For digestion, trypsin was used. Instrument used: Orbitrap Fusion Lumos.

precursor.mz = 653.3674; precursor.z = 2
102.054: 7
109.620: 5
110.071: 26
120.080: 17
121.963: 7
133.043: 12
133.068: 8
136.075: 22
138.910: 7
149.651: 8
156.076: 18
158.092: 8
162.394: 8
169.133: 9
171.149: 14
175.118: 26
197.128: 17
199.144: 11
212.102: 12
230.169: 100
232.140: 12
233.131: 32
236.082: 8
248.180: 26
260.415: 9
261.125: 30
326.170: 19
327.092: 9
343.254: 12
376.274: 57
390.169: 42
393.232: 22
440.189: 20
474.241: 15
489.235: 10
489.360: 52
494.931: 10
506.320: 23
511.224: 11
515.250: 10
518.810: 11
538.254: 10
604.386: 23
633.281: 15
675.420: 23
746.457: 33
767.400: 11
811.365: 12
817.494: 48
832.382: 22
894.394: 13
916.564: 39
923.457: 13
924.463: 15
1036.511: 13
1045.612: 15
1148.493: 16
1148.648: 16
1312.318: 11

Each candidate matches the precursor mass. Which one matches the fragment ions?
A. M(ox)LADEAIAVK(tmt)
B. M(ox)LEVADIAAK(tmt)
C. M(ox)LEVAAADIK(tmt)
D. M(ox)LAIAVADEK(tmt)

Answer: C (M(ox)LEVAAADIK(tmt)). The matched b and y ions number 3 for A, 8 for B, 11 for C and 3 for D.

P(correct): 0.99
Peak assignments: 376.274 is y1 | 489.360 is y2 | 604.386 is y3 | 675.420 is y4 | 746.457 is y5 | 817.494 is y6 | 916.564 is y7 | 1045.612 is y8 | 261.125 is b2 | 390.169 is b3 | 489.235 is b4 | 197.128 is b2-CH4SO | 326.170 is b3-CH4SO | 233.131 is a2 | 102.054 is imm. E | 230.169 is whole tag